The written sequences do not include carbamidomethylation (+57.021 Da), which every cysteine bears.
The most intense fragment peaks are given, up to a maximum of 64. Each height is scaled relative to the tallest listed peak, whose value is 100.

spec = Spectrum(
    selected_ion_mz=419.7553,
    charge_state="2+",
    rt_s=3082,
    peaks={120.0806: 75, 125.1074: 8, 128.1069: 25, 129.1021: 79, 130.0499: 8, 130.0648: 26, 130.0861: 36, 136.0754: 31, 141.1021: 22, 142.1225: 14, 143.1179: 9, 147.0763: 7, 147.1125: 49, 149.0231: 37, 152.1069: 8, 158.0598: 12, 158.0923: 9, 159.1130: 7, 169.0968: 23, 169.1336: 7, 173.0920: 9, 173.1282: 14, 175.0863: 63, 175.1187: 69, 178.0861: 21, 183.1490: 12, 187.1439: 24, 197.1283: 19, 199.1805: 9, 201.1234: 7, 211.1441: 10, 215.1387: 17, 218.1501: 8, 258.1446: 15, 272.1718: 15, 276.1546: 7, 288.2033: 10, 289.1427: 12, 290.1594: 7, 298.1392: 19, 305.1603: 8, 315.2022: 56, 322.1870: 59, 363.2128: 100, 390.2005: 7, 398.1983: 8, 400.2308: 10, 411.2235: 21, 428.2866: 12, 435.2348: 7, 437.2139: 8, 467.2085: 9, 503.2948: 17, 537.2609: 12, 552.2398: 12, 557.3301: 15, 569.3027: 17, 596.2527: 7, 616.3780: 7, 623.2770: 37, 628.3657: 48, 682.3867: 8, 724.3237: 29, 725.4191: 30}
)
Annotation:
147.1125	y1+
218.1501	y2+
315.2022	y3+
428.2866	y4+
557.3301	y5+
628.3657	y6+
725.4191	y7+
363.2128	y7++
211.1441	b2+
411.2235	b4+
129.1021	y1-H2O+
130.0861	y1-NH3+
201.1234	y2-NH3+
183.1490	a2+
298.1392	int(PAE)
Putative IDs:
- LPAELPAK | 0.99
Mods: none | Molecular formula: C39H67N9O11 | Calculated mass: 837.4960 Da | Share of listed intensity explained: 36% | Protein's organism: Homo sapiens | Precursor neutral mass: 837.496 Da

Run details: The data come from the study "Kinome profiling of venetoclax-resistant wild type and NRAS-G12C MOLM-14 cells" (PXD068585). The sample was prepared from Homo sapiens. The sample: strain: MOLM-14; material: cells; genotype: NRAS G12C; extract: multiplexed kinase inhibitor bead enrichment. Proteins were cut into peptides with trypsin. Fragmentation: HCD; instrument: Q Exactive HF.